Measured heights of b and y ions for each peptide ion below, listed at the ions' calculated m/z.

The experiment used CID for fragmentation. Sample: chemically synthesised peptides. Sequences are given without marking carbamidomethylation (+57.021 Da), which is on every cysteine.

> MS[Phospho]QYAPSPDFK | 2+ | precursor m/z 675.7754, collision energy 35
690.346; 100 [y6]
761.383; 29 [y7]
294.181; 17 [y2]
506.261; 16 [y4]
661.205; 13 [b5]
590.168; 12 [b4]
924.446; 12 [y8]
1057.370; 9 [b9]
593.293; 6 [y5]
845.290; 4 [b7]
427.105; 2 [b3]
526.756; 2 [y9^2]
610.255; 2 [y10^2]
1052.505; 2 [y9]
1204.438; 2 [b10]
299.046; 1 [b2]
345.676; 1 [y6^2]

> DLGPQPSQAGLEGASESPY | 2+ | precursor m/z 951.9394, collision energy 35
1624.745; 100 [b17]
1537.713; 79 [b16]
1392.628; 64 [y14]
1321.638; 54 [b14]
366.166; 39 [y3]
511.251; 39 [b5]
1193.580; 39 [b12]
710.299; 29 [y7]
839.342; 29 [y8]
1009.447; 25 [y10]
1064.537; 25 [b11]
279.134; 21 [y2]
582.241; 21 [y5]
823.394; 21 [b8]
894.432; 21 [b9]
1080.484; 21 [y11]
1408.670; 11 [b15]
653.278; 7 [y6]
695.336; 7 [b7]
1208.543; 7 [y12]
495.209; 4 [y4]
1250.601; 4 [b13]

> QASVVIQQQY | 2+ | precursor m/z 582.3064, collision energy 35
964.510; 100 [y8]
438.198; 96 [y3]
854.473; 65 [b8]
566.257; 60 [y4]
182.081; 41 [y1]
982.532; 40 [b9]
310.140; 35 [y2]
679.341; 34 [y5]
726.414; 32 [b7]
598.356; 14 [b6]
485.272; 12 [b5]
386.203; 2 [b4]

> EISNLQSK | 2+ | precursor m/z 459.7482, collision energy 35
362.203; 100 [y3]
676.362; 68 [y6]
234.145; 66 [y2]
475.287; 50 [y4]
338.685; 45 [y6^2]
589.330; 21 [y5]
243.134; 16 [b2]
330.166; 13 [b3]
147.113; 8 [y1]
395.227; 5 [y7^2]
444.209; 3 [b4]
557.293; 3 [b5]
685.352; 3 [b6]

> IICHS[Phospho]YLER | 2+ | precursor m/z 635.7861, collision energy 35
522.702; 100 [y7^2]
579.244; 53 [y8^2]
580.309; 32 [y4]
747.307; 27 [y5]
387.206; 22 [b3]
884.366; 19 [y6]
304.162; 16 [y2]
1096.453; 16 [b8]
417.246; 14 [y3]
227.175; 13 [b2]
524.265; 13 [b4]
1044.397; 11 [y7]
967.411; 8 [b7]
442.687; 7 [y6^2]
346.135; 5 [b5^2]
374.157; 4 [y5^2]
691.263; 4 [b5]
854.327; 4 [b6]
548.730; 3 [b8^2]
484.209; 2 [b7^2]
1157.481; 2 [y8]

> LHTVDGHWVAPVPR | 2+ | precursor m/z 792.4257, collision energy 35
539.330; 100 [y5]
1018.558; 100 [y9]
1333.701; 92 [y12]
667.354; 77 [y12^2]
1045.521; 72 [b9]
824.478; 67 [y7]
1133.585; 67 [y10]
1232.653; 58 [y11]
468.293; 54 [y4]
1116.558; 53 [b10]
638.398; 50 [y6]
735.884; 47 [y13^2]
251.150; 30 [b2]
760.374; 29 [b7]
946.453; 29 [b8]
961.537; 28 [y8]
1312.680; 26 [b12]
566.293; 25 [b5]
352.198; 14 [b3]
272.172; 12 [y2]
567.296; 8 [y10^2]
509.783; 6 [y9^2]
623.315; 6 [b6]
481.272; 4 [y8^2]
451.266; 3 [b4]
616.830; 3 [y11^2]
371.240; 2 [y3]
656.844; 2 [b12^2]
1213.611; 2 [b11]
1409.732; 2 [b13]
607.309; 1 [b11^2]
705.370; 1 [b13^2]

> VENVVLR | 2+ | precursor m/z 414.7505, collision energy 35
600.383; 100 [y5]
229.118; 40 [b2]
387.271; 36 [y3]
486.340; 14 [y4]
442.230; 13 [b4]
343.161; 12 [b3]
288.203; 10 [y2]
729.425; 8 [y6]
175.119; 5 [y1]
300.695; 4 [y5^2]
541.298; 4 [b5]
654.382; 3 [b6]
365.216; 2 [y6^2]
243.674; 1 [y4^2]

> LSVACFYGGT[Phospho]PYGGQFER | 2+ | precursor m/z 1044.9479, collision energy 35
953.448; 100 [y8]
1248.505; 61 [y11]
693.331; 51 [y6]
955.434; 41 [b9]
1411.568; 28 [y12]
895.356; 25 [y15^2]
856.395; 21 [y7]
1191.483; 18 [y10]
636.310; 16 [y5]
1558.636; 16 [y13]
451.230; 13 [y3]
898.413; 13 [b8]
944.890; 12 [y16^2]
841.391; 11 [b7]
859.837; 9 [y14^2]
1718.667; 8 [y14]
567.734; 7 [y9^2]
678.328; 7 [b6]
706.288; 7 [y12^2]
779.822; 7 [y13^2]
579.289; 6 [y4]
1396.564; 6 [b12]
531.260; 5 [b5]
988.406; 5 [y17^2]
596.245; 4 [y10^2]
1134.462; 4 [y9]
1914.777; 4 [b17]
371.229; 3 [b4]
624.756; 3 [y11^2]
1136.448; 3 [b10]
1453.586; 3 [b13]
304.162; 2 [y2]
1510.607; 2 [b14]
1638.666; 2 [b15]
1785.734; 2 [b16]
1789.704; 2 [y15]

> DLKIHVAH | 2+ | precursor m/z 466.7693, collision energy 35
409.256; 100 [y7^2]
352.714; 45 [y6^2]
576.325; 40 [y5]
777.462; 35 [b7]
156.077; 25 [y1]
227.114; 20 [y2]
704.420; 15 [y6]
706.425; 12 [b6]
326.182; 11 [y3]
607.356; 10 [b5]
357.213; 6 [b3]
229.118; 2 [b2]
288.666; 2 [y5^2]
389.235; 2 [b7^2]